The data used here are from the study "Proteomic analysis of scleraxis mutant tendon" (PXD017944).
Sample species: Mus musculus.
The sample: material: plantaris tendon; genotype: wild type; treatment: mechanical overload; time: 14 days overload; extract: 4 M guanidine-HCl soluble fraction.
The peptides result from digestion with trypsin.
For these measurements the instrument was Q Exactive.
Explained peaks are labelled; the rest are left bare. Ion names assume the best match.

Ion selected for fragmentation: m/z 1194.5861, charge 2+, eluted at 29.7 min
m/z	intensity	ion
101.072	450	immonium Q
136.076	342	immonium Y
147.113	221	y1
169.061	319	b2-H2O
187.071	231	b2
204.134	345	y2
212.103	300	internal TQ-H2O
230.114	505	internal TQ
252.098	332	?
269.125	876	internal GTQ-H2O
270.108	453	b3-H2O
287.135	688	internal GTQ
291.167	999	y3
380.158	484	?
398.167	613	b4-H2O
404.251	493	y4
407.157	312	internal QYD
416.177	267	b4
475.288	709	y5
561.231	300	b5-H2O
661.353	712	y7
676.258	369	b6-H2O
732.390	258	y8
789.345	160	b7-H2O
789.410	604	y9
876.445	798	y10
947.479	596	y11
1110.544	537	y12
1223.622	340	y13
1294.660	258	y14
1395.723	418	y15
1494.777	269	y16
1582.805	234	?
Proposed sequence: EGTQYDLSVTALYASGAGEALSGK - 0.99
Modifications: none
Elemental formula: C103H162N26O39
Calculated monoisotopic mass: 2387.1492 Da
Error: +3.5 ppm
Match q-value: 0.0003
Source protein: Collagen alpha-1(XII) chain (Col12a1, Q60847)
Residues: 875-898
Precursor neutral mass: 2387.158 Da
Residues whose order the peaks leave open: E1-G2, T3-Q4, Y5-S8, G18-E19